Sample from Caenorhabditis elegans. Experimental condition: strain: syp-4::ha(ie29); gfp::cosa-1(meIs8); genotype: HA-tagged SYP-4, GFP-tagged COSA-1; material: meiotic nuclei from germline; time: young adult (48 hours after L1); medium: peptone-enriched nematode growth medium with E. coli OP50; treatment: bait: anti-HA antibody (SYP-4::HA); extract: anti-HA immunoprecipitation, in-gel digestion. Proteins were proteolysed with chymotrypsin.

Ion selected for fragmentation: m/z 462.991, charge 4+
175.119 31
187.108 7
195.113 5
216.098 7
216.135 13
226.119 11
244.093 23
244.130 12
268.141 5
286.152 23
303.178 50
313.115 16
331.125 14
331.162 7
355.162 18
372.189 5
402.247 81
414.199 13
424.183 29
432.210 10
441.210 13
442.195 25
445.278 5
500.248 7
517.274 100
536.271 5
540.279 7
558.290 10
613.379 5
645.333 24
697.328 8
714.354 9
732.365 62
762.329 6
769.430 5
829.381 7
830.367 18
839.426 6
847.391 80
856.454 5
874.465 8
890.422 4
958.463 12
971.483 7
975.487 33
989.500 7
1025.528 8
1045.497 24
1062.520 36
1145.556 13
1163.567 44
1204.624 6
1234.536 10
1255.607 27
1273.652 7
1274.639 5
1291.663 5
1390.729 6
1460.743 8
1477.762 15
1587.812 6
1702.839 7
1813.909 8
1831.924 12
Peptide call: KDQSVKTSKDSQDVQR
Assignment confidence: 0.99
Other contenders: nothing close
Formula: C74H129N25O30; Matched intensity: 85%; Bond coverage: 14 of 15; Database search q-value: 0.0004; Observed mass: 1847.935 Da; Termini: one end was not made by the enzyme
Peak labels: y1 at 175.119 | internal-SV at 187.108 | internal-QS at 216.098 | a2 at 216.135 | b2-H2O at 226.119 | internal-DQ at 244.093 | b2 at 244.130 | y2-NH3 at 286.152 | y2 at 303.178 | internal-DQS-H2O at 313.115 | internal-DQS at 331.125 | internal-SKD at 331.162 | b3-NH3 at 355.162 | b3 at 372.189 | y3 at 402.247 | internal-TSKD at 432.210 | b4-H2O at 441.210 | b4-NH3 at 442.195 | internal-KTSK at 445.278 | y4-NH3 at 500.248 | y4 at 517.274 | b5-H2O at 540.279 | b5 at 558.290 | y5 at 645.333 | y6-H2O at 714.354 | y6 at 732.365 | y7-H2O at 829.381 | y7-NH3 at 830.367 | y7 at 847.391 | b8-H2O at 856.454 | b8 at 874.465 | y8-NH3 at 958.463 | y8 at 975.487 | y9-NH3 at 1045.497 | y9 at 1062.520 | y10-H2O at 1145.556 | y10 at 1163.567 | b11 at 1204.624 | y11-H2O at 1273.652 | y11-NH3 at 1274.639 | y11 at 1291.663 | y12 at 1390.729 | y13-NH3 at 1460.743 | y13 at 1477.762 | y14-H2O at 1587.812 | y15-H2O at 1702.839